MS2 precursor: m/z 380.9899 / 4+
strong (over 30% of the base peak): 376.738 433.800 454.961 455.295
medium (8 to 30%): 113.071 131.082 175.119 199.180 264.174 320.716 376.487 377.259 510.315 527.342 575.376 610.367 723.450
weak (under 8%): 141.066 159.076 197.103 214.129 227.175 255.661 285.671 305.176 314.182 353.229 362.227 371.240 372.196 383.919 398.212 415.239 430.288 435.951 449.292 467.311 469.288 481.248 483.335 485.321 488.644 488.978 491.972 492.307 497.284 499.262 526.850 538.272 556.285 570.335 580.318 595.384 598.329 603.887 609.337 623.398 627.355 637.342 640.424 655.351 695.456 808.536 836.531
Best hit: GTGRPSVLLLPVRR [0.99]
Monoisotopic mass: 1519.9311 Da; Precursor error: -0.4 ppm; Matched intensity: 85%; Bonds covered: 12 of 13; Protein match: NADH dehydrogenase [ubiquinone] iron-sulfur protein 3, mitochondrial (NDUFS3, O75489); Observed mass: 1519.930 Da; Stretches of unproven order: V12-R13
Explained peaks:
a2: 131.082
b2-H2O: 141.066
b2: 159.076
y1: 175.119
int LL-CO: 199.180
int GR: 214.129
int LL: 227.175
y4-NH3^2+: 255.661
y4^2+: 264.174
y5^2+: 320.716
int PVR: 353.229
b4: 372.196
parent-H2O^4+: 376.487
parent-H2O^4+ iso1: 376.738
y6^2+: 377.259
y10^3+: 383.919
int GRPS: 398.212
y3: 430.288
y7^2+: 433.800
y11^3+: 435.951
y12^3+: 454.961
y12^3+ iso1: 455.295
y8^2+: 483.335
y13^3+: 488.644
y13^3+ iso1: 488.978
y4-NH3: 510.315
y9^2+: 526.850
y4: 527.342
b6-H2O: 538.272
b6: 556.285
y10^2+: 575.376
y5-NH3: 623.398
a7: 627.355
b7-H2O: 637.342
y5: 640.424
b7: 655.351
y13-H2O^2+: 723.450

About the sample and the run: The biological material was derived from Homo sapiens. The digestion used trypsin. Fragmentation: HCD.